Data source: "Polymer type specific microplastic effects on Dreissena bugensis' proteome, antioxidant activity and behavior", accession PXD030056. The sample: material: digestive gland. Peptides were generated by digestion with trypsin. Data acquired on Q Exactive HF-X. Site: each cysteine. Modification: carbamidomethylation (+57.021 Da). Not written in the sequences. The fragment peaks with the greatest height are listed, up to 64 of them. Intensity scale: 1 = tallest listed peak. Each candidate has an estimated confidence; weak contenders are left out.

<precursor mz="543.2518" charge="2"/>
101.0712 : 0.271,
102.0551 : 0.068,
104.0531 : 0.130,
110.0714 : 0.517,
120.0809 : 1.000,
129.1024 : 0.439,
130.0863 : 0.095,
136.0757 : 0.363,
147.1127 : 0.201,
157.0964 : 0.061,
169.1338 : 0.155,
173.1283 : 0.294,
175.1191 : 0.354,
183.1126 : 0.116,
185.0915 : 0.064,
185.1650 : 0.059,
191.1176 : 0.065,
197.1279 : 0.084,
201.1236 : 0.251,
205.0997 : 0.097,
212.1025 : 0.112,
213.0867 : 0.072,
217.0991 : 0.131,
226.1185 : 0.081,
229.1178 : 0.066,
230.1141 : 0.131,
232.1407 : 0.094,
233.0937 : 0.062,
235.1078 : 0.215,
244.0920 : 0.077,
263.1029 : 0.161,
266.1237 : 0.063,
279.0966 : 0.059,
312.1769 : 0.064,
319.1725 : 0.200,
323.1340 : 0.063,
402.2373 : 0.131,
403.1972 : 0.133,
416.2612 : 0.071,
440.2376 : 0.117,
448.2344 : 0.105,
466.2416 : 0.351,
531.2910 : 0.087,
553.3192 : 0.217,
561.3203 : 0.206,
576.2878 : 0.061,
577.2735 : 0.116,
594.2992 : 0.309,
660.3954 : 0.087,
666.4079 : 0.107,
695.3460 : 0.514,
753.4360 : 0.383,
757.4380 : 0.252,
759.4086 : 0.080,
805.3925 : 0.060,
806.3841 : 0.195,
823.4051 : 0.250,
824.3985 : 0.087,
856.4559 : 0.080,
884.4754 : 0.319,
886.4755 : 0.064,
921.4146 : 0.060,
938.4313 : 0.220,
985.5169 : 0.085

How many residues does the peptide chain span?
9 residues.

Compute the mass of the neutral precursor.
1084.489 Da [(m/z − 1.00728) × 2].

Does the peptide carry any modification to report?
No, none.

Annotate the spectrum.
y1+ 175.1191, y2+ 232.1407, y3+ 319.1725, y4+ 466.2416, y5+ 594.2992, y6+ 695.3460, y7+ 823.4051, y8+ 938.4313, b2+ 263.1029, y4-H2O+ 448.2344, y5-H2O+ 576.2878, y5-NH3+ 577.2735, y7-H2O+ 805.3925, y7-NH3+ 806.3841, y7-H2O++ 403.1972, y8-NH3+ 921.4146, a2+ 235.1078, Q immonium 101.0712, F immonium 120.0809

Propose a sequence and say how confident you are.
FDQTQFSGR (confidence 99%)

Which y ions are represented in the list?
y1, y2, y3, y4, y5, y6, y7 and y8.

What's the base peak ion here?
At m/z 120.0809: F immonium, corresponding to the immonium ion of phenylalanine.